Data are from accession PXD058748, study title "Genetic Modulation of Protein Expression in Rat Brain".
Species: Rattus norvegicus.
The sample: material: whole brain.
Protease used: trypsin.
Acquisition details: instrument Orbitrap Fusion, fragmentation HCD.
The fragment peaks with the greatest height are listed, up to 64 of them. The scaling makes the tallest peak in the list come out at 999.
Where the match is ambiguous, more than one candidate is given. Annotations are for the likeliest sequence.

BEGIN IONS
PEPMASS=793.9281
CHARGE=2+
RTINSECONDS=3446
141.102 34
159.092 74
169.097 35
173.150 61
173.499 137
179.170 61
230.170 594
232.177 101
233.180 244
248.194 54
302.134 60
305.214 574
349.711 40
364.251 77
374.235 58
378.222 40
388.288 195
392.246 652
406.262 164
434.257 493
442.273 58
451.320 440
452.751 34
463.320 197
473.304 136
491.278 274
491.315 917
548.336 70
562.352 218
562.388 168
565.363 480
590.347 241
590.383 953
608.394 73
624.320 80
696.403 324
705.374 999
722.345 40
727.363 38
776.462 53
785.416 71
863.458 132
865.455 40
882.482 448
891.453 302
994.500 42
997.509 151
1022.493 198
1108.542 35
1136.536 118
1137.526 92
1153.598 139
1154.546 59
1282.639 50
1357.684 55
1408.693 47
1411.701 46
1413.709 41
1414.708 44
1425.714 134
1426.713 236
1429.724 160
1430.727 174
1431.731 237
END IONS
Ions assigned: 705.374 b4; 305.214 cleaved tag; 434.257 b1; 565.363 y2; 882.482 y4; 451.320 y1; 696.403 y3; 891.453 b5; 491.278 b2; 590.347 b3; 562.352 a3; 1022.493 b6; 406.262 a1; 997.509 y5; 1153.598 y7; 863.458 a5; 1136.536 b7; 159.092 Imm-W; 785.416 precursor-NH3++; 548.336 y2-NH3; 994.500 a6; 865.455 y4-NH3; 1108.542 a7
Top candidate: [TMTpro]-EGVDWMNK[TMTpro]
Chance of being right: 0.99
Modifications: a TMTpro tag on the N-terminus and a TMTpro tag on K8
Precursor error: -0.2 ppm
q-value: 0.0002
From protein: NADH dehydrogenase [ubiquinone] flavoprotein 1, mitochondrial (Ndufv1, A0A8I6ALF5)
Position in protein: 387-394
Taxon: Rattus norvegicus
Observed mass: 1585.842 Da
Order not shown by the fragments: none